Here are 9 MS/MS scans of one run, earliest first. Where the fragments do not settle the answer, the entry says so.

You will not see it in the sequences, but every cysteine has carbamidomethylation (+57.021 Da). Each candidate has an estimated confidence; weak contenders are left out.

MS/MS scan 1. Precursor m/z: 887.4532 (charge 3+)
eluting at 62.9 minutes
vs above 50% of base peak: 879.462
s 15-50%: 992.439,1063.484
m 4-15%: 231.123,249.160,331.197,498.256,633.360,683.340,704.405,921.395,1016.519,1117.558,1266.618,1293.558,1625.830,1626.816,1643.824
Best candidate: GLPEDLLRQDEYLTHPVFHSHR with an M+1 precursor
Reliability: weak
Neutral mass: 2659.338 Da (M+1 peak)
Peak annotations:
y5	683.340
y7	879.462
y8	1016.519
y9	1117.558
b11	1266.618
b14-18	1625.830
b14-17	1626.816
b14	1643.824

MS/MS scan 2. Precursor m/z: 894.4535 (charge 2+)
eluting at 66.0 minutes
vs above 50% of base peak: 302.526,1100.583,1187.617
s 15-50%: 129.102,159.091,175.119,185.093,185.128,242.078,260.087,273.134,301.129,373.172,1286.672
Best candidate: DSGLEVSPSQVIVTN(deam)GGK
Reliability: moderate
Also possible: DSGLEVSPSQ(deam)VIVTNGGK [very weak]
The peaks do not settle the modification site.
Neutral mass: 1786.892 Da
Peak annotations for the leading candidate:
y1-18	129.102
b3-18	242.078
b3	260.087
b4	373.172
y11	1100.583
y12	1187.617
y13	1286.672

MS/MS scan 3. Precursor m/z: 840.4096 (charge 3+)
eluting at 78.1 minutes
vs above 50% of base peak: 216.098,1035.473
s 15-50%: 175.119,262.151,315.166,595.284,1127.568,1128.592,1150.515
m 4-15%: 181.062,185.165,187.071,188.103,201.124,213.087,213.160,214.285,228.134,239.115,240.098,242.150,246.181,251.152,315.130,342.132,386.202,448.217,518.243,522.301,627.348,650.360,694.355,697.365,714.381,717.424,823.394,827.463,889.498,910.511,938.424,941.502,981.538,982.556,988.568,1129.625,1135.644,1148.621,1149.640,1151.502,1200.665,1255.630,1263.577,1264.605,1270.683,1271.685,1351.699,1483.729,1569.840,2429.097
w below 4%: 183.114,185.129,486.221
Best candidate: EVREISLNGEQLDPDEVFADSR with an M+1 precursor
Reliability: very strong
Share of listed intensity explained: 70%; Neutral mass: 2518.207 Da (M+1 peak)
Peak annotations:
y1	175.119
internal-GE	187.071
a2	201.124
internal-DP	213.087
y4-17(2+)	216.098
internal-LN	228.134
internal-QL	242.150
y2	262.151
internal-GEQ	315.130
internal-SLN	315.166
internal-PDE	342.132
y4	448.217
internal-EQLD	486.221
y9(2+)	518.243
y5	595.284
b5	627.348
y6	694.355
b6	714.381
y7	823.394
b7	827.463
y8	938.424
b8	941.502
y9	1035.473
b10	1127.568
y10	1150.515
b11	1255.630
y11	1263.577
b12-17	1351.699
b13	1483.729

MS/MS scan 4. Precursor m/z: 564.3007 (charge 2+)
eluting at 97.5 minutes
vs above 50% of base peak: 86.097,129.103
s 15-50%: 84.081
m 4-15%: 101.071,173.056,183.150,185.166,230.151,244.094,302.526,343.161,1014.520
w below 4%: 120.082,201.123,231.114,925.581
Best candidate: no peptide assigned
Neutral mass: 1126.587 Da

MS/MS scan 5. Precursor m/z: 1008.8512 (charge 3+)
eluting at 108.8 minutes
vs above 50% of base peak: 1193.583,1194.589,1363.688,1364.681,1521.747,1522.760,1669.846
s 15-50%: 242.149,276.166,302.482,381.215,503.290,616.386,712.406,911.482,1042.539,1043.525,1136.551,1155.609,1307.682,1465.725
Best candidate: ALGNKEVQAMIQAFGTGIGEEFDIEKAR with an M+2 precursor
Reliability: strong
Share of listed intensity explained: 75%; Neutral mass: 3023.532 Da (M+2 peak)
Peak annotations:
b3	242.149
y4	503.290
y5	616.386
b7	712.406
b9	911.482
b10	1042.539
y9	1136.551
b11	1155.609
y10	1193.583
y10 M+1	1194.589
y12	1363.688
y12 M+1	1364.681
y14	1521.747
y14 M+1	1522.760

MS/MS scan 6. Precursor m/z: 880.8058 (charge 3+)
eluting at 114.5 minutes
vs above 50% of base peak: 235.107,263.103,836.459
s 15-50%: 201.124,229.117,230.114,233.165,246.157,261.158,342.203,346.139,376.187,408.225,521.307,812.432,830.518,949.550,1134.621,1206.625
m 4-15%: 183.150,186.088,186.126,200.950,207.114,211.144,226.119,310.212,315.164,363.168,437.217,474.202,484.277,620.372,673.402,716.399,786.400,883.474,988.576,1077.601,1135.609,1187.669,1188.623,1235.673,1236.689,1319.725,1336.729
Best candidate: FLDIELSQAANVTTGQIYSQVIAR with an M+3 precursor
Reliability: strong
Share of listed intensity explained: 34%; Neutral mass: 2639.396 Da (M+3 peak)
Peak annotations:
a2	233.165
y2	246.157
b2	261.158
internal-NVT	315.164
internal-LDI	342.203
b3	376.187
y6	673.402
y7	836.459
y8	949.550
y9	1077.601
y10	1134.621
y11	1235.673
y12	1336.729

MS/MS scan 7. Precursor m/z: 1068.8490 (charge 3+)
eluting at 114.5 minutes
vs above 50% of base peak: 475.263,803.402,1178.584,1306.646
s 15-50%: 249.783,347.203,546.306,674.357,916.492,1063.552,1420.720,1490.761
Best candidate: GRADYMGMLGTVM(ox)NSLALQDFLEQAGAATR with an M+1 precursor
Reliability: very weak
Also possible: GRADYMGM(ox)LGTVMNSLALQDFLEQAGAATR with an M+1 precursor [very weak]; GRADYM(ox)GMLGTVMNSLALQDFLEQAGAATR with an M+1 precursor [very weak]
The peaks do not settle the modification site.
Neutral mass: 3203.525 Da (M+1 peak)
Peak annotations for the leading candidate:
y3	347.203
y5	475.263
y6	546.306
y7	674.357
y8	803.402
y9	916.492
y10	1063.552
y11	1178.584
y12	1306.646
y14	1490.761

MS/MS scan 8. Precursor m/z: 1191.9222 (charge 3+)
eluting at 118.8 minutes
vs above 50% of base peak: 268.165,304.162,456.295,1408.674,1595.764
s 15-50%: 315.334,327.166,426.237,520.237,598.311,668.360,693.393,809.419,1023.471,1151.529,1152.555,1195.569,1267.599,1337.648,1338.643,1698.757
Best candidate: GTPAVTAIDPVTGADADQLLAWAAAAEADSEHPLAR with an M+2 precursor
Reliability: very weak
Also possible: GTPAVTAIDPVTGADADQ(deam)LLAWAAAAEADSEHPLAR with an M+1 precursor [very weak]
The extra dalton could be deamidation or an isotope peak.
Neutral mass: 3572.745 Da (M+2 peak)
Peak annotations for the leading candidate:
internal-PAV	268.165
b4	327.166
b5	426.237
y4	456.295
b7	598.311
b8-18	693.393
y7	809.419
y22-17(2+)	1152.555
y11	1195.569
y13	1337.648
y13 M+1	1338.643
y14	1408.674

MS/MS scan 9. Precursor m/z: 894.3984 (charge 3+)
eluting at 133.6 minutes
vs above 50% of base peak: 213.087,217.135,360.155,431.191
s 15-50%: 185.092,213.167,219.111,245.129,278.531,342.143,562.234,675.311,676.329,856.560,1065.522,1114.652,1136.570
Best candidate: DPFAMLPFCGYNMADYFGHWLK with an M+1 precursor
Reliability: moderate
Also possible: DPFAMLPFCGYN(deam)MADYFGHWLK [very weak]
The extra dalton could be deamidation or an isotope peak.
Neutral mass: 2680.173 Da (M+1 peak)
Peak annotations for the leading candidate:
a2	185.092
b2	213.087
internal-PF-28	217.135
internal-FA	219.111
internal-PF	245.129
b3-18	342.143
b3	360.155
b4	431.191
b5	562.234
b6	675.311
y8	1065.522

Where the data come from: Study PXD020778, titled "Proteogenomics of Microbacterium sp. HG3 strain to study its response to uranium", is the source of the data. Species: Microbacterium sp. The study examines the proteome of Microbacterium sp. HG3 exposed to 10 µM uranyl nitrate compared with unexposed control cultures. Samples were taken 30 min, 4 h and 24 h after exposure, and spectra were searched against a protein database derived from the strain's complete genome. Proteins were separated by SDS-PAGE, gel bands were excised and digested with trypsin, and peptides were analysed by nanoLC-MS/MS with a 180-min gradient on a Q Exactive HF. Conditions of this sample: strain: HG3. Digestion of the proteins employed trypsin. Mass spectrometer used: Q Exactive HF.